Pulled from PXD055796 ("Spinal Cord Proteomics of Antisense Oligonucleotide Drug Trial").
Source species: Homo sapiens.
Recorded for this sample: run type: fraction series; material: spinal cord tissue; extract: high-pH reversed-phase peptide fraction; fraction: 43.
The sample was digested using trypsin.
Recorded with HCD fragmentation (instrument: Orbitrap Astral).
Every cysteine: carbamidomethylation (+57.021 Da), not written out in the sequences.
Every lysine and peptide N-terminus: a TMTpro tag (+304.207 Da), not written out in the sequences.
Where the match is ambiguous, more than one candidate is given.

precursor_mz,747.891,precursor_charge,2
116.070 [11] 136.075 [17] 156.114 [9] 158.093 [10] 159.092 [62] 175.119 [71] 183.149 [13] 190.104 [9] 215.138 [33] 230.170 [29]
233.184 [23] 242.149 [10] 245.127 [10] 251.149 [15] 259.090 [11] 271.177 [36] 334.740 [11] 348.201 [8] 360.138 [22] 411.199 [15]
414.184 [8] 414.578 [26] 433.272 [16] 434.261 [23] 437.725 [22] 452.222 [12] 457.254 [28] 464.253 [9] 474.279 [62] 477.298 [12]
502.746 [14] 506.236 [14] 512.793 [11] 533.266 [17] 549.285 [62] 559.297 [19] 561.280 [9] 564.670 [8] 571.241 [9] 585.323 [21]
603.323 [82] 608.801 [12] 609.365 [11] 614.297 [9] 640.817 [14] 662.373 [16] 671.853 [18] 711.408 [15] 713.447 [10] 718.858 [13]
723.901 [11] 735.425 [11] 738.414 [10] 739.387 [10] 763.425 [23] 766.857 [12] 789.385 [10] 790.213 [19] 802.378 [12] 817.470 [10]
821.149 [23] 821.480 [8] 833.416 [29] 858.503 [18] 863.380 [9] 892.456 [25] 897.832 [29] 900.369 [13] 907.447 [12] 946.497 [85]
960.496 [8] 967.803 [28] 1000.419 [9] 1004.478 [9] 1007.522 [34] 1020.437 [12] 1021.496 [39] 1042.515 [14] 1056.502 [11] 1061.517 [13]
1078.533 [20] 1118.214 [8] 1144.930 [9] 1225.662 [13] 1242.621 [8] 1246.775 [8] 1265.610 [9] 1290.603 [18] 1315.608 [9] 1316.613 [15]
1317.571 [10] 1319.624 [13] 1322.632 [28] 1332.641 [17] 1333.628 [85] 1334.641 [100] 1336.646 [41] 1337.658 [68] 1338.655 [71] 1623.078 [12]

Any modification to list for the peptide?
No modifications to list.

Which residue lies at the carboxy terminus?
Arginine [R].

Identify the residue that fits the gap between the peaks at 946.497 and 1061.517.
The gap equals 115.020 and corresponds to aspartate (D), which has a residue mass of 115.027.

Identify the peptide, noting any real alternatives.
EDLTEEWLR, probability 99%

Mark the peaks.
175.119 (y1), 474.279 (y3), 603.323 (y4), 833.416 (y6), 946.497 (y7), 1061.517 (y8), 434.261 (b1), 549.285 (b2), 662.373 (b3), 763.425 (b4), 892.456 (b5), 1021.496 (b6), 158.093 (y1-NH3), 271.177 (y2-NH3), 457.254 (y3-NH3), 585.323 (y4-H2O), 735.425 (a4), 739.387 (prec-NH3^2+), 360.138 (internal TEE), 159.092 (imm W)

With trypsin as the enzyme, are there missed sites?
No missed cleavages.